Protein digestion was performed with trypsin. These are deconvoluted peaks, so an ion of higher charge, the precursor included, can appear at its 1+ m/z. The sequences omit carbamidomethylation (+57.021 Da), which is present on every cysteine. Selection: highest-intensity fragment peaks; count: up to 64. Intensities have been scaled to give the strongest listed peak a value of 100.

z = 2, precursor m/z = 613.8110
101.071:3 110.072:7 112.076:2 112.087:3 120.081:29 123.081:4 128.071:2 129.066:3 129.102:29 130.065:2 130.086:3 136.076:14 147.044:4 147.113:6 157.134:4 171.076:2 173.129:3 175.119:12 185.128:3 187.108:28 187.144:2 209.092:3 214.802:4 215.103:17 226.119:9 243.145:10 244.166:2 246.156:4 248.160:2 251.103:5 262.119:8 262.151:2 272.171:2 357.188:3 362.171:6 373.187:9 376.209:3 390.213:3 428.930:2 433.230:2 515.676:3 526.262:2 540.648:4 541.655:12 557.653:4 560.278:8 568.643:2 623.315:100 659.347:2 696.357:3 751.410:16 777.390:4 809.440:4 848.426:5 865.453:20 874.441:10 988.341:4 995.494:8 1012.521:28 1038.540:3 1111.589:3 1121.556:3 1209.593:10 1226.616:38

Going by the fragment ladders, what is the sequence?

Charge 2+ and m/z 613.8110 put the neutral mass of the precursor at 1225.607 Da.

y series, read from the C-terminus, starting from water plus a proton (19.018):
y1 175.119: +156.101 = R
y2 262.151: +87.032 = S
y4 526.262: +264.111 = maybe T + Y; order not shown
y5 623.315: +97.053 = P
y6 751.410: +128.095 = K
y7 865.453: +114.043 = N
y8 1012.521: +147.068 = F
y9 1111.589: +99.068 = V
Remainder from the last y ion to MH+: 115.03 = D

Starting from a proton (1.007), the b series reads from the N-terminus:
b2 215.103: +214.096 = maybe D + V; order not shown
b3 362.171: +147.068 = F

What the steps support is DVFNKP[264.111]SR; they leave the rest open.

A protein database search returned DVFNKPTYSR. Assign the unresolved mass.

264.111 Da is TY, whose residues add up to 264.111.
The whole peptide comes to 1225.609 Da, against 1225.607 measured.

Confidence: 99%
What each peak is: immonium R-NH3 (112.09); immonium F (120.08); immonium Y (136.08); y1 (175.12); a2 (187.11); b2 (215.10); int NK (243.15); int YS (251.10); int FN (262.12); y2 (262.15); b3 (362.17); y6^2 (376.21); int FNK (390.21); y7^2 (433.23); y4 (526.26); y5 (623.32); y6 (751.41); y7-NH3 (848.43); y7 (865.45); y8-NH3 (995.49); y8 (1012.52); y9 (1111.59); p (1226.62)